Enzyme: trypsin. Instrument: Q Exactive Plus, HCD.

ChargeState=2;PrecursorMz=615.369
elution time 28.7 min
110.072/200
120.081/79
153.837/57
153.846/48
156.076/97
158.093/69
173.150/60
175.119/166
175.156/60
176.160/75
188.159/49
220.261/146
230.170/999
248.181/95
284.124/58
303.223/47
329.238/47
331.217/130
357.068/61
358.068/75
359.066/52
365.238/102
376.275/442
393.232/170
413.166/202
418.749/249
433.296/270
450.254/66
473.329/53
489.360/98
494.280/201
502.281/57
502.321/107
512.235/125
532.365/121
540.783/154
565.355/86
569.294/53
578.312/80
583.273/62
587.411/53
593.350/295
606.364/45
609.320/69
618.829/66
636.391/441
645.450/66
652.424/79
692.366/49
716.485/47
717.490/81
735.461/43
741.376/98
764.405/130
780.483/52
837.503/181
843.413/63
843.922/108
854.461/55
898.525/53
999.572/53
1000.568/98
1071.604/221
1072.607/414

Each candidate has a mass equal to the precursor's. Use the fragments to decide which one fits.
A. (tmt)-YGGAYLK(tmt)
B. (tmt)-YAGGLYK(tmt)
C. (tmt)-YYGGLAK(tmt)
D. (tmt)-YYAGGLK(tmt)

Choice A, (tmt)-YGGAYLK(tmt).

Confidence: near certain
Assigned peaks: 376.28 (y1 +K(tmt)); 489.36 (y2 +L); 652.42 (y3 +Y); 780.48 (y5 +GA); 837.50 (y6 +G); 393.23 (b1 +(tmt)-Y); 450.25 (b2 +G); 578.31 (b4 +GA); 741.38 (b5 +Y); 854.46 (b6 +L); 365.24 (a1); 606.36 (p-H2O^2+); 230.17 (whole tag)